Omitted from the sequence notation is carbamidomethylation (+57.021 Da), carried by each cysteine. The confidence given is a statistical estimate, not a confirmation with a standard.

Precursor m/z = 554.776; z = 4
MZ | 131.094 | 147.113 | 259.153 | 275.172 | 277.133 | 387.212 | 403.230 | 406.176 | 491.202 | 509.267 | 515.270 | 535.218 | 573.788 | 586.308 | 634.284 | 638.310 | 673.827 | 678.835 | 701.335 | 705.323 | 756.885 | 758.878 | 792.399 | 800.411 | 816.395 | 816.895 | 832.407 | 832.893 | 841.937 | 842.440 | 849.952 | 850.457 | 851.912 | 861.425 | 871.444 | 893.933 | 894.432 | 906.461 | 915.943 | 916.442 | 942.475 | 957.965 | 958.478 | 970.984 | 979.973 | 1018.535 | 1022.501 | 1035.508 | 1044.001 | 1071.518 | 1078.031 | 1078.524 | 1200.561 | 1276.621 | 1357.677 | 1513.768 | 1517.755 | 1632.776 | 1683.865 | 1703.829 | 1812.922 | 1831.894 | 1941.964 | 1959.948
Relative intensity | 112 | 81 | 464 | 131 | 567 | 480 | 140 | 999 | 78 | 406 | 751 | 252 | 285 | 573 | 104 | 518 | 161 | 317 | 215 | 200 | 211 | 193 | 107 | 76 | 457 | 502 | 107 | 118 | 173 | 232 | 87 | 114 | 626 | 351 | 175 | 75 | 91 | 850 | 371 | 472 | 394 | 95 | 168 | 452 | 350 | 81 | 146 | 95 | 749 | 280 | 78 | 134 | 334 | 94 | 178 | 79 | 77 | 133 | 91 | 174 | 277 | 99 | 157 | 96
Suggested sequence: MQEEVARREEAAVDAQQQK, near certain, 99%
PTMs: none
Elemental formula: C89H150N30O34S
Explained intensity: 86%
Bond coverage: 16 of 18
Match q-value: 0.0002
Protein's organism: Mus musculus
What each peak is:
131.094,z1
147.113,y1
259.153,z2
275.172,y2
277.133,c2
387.212,z3
403.230,y3
406.176,c3
509.267,c8(2+)
515.270,z4
535.218,c4
573.788,c9(2+)
586.308,z5
634.284,c5
638.310,c10(2+)
673.827,c11(2+)
678.835,z12(2+)
701.335,z6
705.323,c6
756.885,z13(2+)
758.878,c13(2+)
792.399,z14(2+)
816.395,c14(2+)
816.895,c14(2+) M+1
841.937,z15(2+)
842.440,z15(2+) M+1
851.912,c15(2+)
861.425,c7
871.444,z8
906.461,z16(2+)
915.943,c16(2+)
916.442,c16(2+) M+1
942.475,z9
970.984,z17(2+)
979.973,c17(2+)
1044.001,c18(2+)
1071.518,z10
1200.561,z11
1357.677,z12+1
1513.768,z13+1
1812.922,z16+1
1941.964,z17+1

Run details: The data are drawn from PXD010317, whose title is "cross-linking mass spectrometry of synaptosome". Derived from Mus musculus. Conditions of this sample: run type: fraction series; strain: C57BL/6; material: hippocampus; extract: synaptosome fraction; treatment: DSSO cross-linking; fraction: SCX fraction 19. enzyme=trypsin. Spectra were acquired by ETD fragmentation; the instrument was LTQ Orbitrap Elite.